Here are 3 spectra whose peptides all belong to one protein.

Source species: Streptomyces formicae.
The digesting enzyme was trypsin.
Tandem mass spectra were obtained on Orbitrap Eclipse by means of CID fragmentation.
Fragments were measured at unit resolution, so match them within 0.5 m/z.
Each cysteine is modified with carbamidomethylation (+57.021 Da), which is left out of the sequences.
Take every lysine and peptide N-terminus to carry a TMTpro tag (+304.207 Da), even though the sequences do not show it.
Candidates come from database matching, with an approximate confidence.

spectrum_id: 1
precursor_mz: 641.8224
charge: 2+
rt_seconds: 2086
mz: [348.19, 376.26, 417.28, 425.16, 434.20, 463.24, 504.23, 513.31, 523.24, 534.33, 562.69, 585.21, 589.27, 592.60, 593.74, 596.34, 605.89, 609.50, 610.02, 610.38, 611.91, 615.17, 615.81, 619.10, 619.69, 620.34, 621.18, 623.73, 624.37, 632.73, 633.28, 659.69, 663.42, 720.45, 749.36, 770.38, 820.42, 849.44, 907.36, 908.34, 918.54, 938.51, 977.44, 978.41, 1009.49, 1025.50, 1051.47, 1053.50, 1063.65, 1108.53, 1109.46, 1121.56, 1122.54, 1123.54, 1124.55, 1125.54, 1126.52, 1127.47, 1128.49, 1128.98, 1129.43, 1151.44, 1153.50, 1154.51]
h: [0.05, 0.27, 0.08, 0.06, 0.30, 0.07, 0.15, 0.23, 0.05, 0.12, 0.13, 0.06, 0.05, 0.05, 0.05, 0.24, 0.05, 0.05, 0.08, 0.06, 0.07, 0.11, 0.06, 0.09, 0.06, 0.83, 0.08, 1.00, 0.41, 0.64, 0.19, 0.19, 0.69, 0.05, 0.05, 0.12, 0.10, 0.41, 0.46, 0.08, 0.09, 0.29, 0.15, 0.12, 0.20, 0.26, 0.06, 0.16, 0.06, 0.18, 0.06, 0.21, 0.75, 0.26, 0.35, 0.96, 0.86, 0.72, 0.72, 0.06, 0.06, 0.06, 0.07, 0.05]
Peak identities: y3 +CVR (434.20), y5 +GE (620.34), y6 +E (749.36), y7 +A (820.42), y8 +S (907.36), b1 +A (376.26), b2 +S (463.24), b3 +A (534.33), b4 +E (663.42), b5 +G (720.45), b6 +E (849.44), b7 +C (1009.49), b8 +V (1108.53), y3-NH3 (417.28), a1 (348.19), parent-H2O^2+ (632.73), y5 isotope (621.18), y8 isotope (908.34), b8 isotope (1109.46)
Sequence: ASAEGECVR
Probability: 0.99

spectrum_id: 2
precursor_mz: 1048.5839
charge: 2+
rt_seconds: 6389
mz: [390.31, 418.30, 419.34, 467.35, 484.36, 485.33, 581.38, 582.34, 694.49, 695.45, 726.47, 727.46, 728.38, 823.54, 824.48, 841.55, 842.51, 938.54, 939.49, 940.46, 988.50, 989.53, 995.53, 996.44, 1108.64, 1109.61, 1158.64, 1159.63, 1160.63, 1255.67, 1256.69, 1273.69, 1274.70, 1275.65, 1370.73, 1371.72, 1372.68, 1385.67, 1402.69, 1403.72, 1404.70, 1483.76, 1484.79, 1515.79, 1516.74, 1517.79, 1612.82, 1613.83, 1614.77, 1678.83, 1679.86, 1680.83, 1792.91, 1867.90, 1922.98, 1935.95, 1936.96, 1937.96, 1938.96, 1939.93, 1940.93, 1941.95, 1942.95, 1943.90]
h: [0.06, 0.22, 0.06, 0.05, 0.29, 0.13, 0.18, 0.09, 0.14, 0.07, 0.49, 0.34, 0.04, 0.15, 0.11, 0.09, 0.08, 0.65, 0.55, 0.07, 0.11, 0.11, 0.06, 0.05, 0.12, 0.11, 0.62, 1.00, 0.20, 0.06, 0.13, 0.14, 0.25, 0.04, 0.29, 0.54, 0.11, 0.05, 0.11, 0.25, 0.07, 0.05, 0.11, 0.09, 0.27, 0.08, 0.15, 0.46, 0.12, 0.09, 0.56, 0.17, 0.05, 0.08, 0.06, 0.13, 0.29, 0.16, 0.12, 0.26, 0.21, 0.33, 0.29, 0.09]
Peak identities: y4 (484.36), y6 +LE (726.47), y7 +D (841.55), y8 +F (988.50), y10 +GL (1158.64), y11 +D (1273.69), y12 +E (1402.69), y13 +L (1515.79), y14 +Y (1678.83), b1 +L (418.30), b2 +Y (581.38), b3 +L (694.49), b4 +E (823.54), b5 +D (938.54), b6 +G (995.53), b7 +L (1108.64), b9 +FD (1370.73), b10 +L (1483.76), b11 +E (1612.82), y4-NH3 (467.35), y11-NH3 (1256.69), y12-NH3 (1385.67), a1 (390.31), b1 isotope (419.34), y4 isotope (485.33), b2 isotope (582.34), b3 isotope (695.45), b6 isotope (996.44)
Sequence: LYLEDGLFDLEPVLR
Probability: 0.99

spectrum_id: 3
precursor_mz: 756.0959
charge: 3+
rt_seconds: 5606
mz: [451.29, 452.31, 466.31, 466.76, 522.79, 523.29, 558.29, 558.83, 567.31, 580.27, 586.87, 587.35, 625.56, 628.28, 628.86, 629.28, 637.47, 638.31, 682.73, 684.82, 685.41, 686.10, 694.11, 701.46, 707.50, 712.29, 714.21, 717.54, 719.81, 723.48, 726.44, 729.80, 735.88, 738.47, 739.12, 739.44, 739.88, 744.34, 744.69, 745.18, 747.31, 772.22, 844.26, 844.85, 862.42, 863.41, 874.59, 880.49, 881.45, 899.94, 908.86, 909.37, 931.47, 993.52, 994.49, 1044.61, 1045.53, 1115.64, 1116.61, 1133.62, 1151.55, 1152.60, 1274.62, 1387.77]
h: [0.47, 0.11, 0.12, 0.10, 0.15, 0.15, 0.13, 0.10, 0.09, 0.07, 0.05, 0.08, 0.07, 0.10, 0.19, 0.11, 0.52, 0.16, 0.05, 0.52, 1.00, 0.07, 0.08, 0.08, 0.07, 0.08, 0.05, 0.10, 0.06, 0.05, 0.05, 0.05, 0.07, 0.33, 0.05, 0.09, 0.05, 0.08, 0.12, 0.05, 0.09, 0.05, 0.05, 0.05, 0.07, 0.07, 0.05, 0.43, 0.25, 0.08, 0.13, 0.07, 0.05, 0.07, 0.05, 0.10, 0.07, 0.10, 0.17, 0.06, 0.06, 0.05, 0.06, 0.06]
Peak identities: y1 +K (451.29), y2 +E (580.27), y5 +QDG (880.49), y6 +I (993.52), y8 +GT (1151.55), b5 (874.59), b6 +G (931.47), b6^2+ (466.31), b7 +L (1044.61), b7^2+ (522.79), b8 +A (1115.64), b8^2+ (558.29), b9^2+ +G (586.87), b11^2+ +TI (694.11), b15^2+ (908.86), y5-H2O (862.42), y8-H2O (1133.62), y8-H2O^2+ (567.31), b10-H2O^2+ (628.28), b11-H2O^2+ (684.82), y3 or b10^2+ (637.47), b15-H2O^2+ or b15-NH3^2+ (899.94), y1 isotope (452.31), y5 isotope (881.45), y6 isotope (994.49), b7 isotope (1045.53), y8 isotope (1152.60)
Sequence: WAALQGLAGTIQDGEK
Probability: 0.99

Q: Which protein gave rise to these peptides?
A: DUF177 domain-containing protein (KY5_5751, A0A291QGD8).

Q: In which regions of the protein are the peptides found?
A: ASAEGECVR (87-95), LYLEDGLFDLEPVLR (137-151), WAALQGLAGTIQDGEK (194-209).

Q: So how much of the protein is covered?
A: Sequence coverage is 18% (40 of 228 residues).